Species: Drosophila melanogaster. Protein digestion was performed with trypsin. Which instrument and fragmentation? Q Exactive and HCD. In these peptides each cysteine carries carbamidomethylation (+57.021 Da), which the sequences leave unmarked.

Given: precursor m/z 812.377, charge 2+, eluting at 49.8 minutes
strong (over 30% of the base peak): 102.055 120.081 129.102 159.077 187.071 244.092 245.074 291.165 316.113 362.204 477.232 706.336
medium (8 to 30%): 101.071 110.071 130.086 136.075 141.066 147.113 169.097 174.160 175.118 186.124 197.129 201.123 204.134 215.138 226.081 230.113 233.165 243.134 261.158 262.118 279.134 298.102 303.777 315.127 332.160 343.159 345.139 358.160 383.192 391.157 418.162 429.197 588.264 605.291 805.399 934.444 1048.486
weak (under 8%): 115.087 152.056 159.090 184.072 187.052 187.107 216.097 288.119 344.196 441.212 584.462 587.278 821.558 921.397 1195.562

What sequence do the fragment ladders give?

The 2+ precursor at m/z 812.377 corresponds to a neutral mass of 1622.739 Da.

y series from the C-terminal end, starting value H2O + H+ (19.018):
y1 147.113: +128.095 = K
y2 204.134: +57.021 = G
y3 291.165: +87.031 = S
y4 362.204: +71.039 = A
y5 477.232: +115.028 = D
y6 605.291: +128.059 = Q
y7 706.336: +101.045 = T
y8 805.399: +99.063 = V
y9 934.444: +129.045 = E
y10 1048.486: +114.042 = N
y11 1195.562: +147.076 = F
How far from the last y ion to MH+? 428.18 = an unassigned stretch

Starting from a proton (1.007), the b series reads from the N-terminus:
b ion 187.071: +186.064 = possibly W, or A + D, or E + G
b ion 316.113: +129.042 = E
b ion 429.197: +113.084 = L/I

Sequence with mass gaps: <186.064>ELFNEVTQDASGK. Read L as L or I.

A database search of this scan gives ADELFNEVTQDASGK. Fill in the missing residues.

Gap 186.064 -> AD (186.064)
The whole peptide comes to 1622.742 Da, against 1622.739 measured.

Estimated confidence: 99%
Marked peaks: 187.071 b2+; 316.113 b3+; 120.081 Imm-F; 129.102 y1-H2O+; 291.165 y3+; 706.336 y7+; 245.074 int(DE); 362.204 y4+; 244.092 int(NE); 477.232 y5+; 159.077 a2+; 102.055 Imm-E; 204.134 y2+; 147.113 y1+; 391.157 int(FNE); 262.118 int(FN); 345.139 int(TQD); 243.134 int(EL); 588.264 y6-NH3+; 358.160 int(DEL); 605.291 y6+; 343.159 int(NEV); 1048.486 y10+; 230.113 int(TQ); 215.138 int(EL-CO); 805.399 y8+; 298.102 b3-H2O+; 201.123 int(VT); 186.124 y2-H2O+; 233.165 int(LF-CO); 934.444 y9+; 101.071 Imm-Q; 130.086 y1-NH3+; 315.127 int(QDA); 429.197 b4+; 226.081 int(NE-H2O); 261.158 int(LF); 344.196 y4-H2O+; 187.107 y2-NH3+; 587.278 y6-H2O+; 288.119 a3+; 1195.562 y11+; 216.097 int(ASG)